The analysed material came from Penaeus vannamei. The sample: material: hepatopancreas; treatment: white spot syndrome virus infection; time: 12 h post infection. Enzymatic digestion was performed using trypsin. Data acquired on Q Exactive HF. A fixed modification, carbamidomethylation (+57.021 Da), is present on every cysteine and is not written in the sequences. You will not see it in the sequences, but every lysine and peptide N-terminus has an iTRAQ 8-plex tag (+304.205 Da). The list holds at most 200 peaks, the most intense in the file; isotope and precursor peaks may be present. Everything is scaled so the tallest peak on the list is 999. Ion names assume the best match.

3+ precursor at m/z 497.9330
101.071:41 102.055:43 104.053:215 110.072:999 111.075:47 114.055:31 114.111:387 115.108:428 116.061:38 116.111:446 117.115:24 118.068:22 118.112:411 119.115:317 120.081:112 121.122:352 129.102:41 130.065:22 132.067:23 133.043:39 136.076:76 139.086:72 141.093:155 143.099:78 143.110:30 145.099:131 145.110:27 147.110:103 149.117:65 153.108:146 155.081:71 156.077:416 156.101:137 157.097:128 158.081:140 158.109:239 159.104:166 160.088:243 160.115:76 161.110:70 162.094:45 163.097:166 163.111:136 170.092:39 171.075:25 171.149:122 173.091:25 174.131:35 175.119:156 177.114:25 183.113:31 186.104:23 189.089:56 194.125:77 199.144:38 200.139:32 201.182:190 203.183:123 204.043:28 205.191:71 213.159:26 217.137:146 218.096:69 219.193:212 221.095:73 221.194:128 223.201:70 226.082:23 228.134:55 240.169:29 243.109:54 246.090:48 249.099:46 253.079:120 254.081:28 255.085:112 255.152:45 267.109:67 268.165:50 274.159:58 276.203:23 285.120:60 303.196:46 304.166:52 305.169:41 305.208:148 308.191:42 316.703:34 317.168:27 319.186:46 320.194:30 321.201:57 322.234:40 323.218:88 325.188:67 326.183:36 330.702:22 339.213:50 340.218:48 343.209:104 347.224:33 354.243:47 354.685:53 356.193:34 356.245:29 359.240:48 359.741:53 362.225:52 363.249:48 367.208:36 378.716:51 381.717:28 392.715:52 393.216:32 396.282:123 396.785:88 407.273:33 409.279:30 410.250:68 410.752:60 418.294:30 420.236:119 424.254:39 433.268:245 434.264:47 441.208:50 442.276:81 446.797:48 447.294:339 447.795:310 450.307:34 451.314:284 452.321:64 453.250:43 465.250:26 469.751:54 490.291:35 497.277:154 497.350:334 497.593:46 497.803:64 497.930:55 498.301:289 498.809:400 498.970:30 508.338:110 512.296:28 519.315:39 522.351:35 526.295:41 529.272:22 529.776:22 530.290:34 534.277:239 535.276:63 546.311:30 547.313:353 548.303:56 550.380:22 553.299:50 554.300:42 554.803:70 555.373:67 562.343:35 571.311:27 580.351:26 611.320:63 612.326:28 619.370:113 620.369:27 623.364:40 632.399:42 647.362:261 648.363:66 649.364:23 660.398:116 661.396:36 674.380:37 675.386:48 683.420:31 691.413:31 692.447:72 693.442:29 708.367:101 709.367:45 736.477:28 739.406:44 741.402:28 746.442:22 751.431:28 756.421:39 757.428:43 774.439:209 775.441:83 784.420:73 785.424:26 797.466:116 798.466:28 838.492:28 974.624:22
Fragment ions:
ion	m/z
y1 +H	156.077
y2 +E	285.120
y4 +GV	441.208
y6 +GI	611.320
y7 +P	708.367
y7^2	354.685
b1 +D	420.236
b2 +N	534.277
b3 +L	647.362
b4 +H	784.420
b4^2	392.715
b6^2 +PG	469.751
b7^2 +I	526.295
b8^2 +G	554.803
y2-18	267.109
a3	619.370
p^3	497.930
int(GIG)	228.134
int(PGI)	268.165
int(PGIG)	325.188
int(PGIGV)	424.254
int(PGIGVE)	553.299
imm. E	102.055
imm. H	110.072
tag reporter	114.111
tag reporter	115.108
tag reporter	116.111
tag reporter	117.115
tag reporter	118.112
tag reporter	119.115
tag reporter	121.122
imm. H M+1	111.075
b4^2 M+1	393.216
b2 M+1	535.276
y6 M+1	612.326
a3 M+1	620.369
b3 M+1	648.363
b3 M+2	649.364
y7 M+1	709.367
b4 M+1	785.424
Candidates:
1. DNLHPGIGVEH - 99%
Modified residues: only the fixed ones
Molecular formula: C58[13C]7H102N19[15N]O20
Monoisotopic mass: 1490.7784 Da
Precursor error: -0.9 ppm
Bonds covered: 10 of 10
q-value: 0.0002
Protein: Glucosidase II subunit alpha (C7M84_001073, A0A3R7PRD0)
Species: Penaeus vannamei
Neutral mass: 1490.777 Da
Cleavage: one end was not made by the enzyme
Order not shown by the fragments: none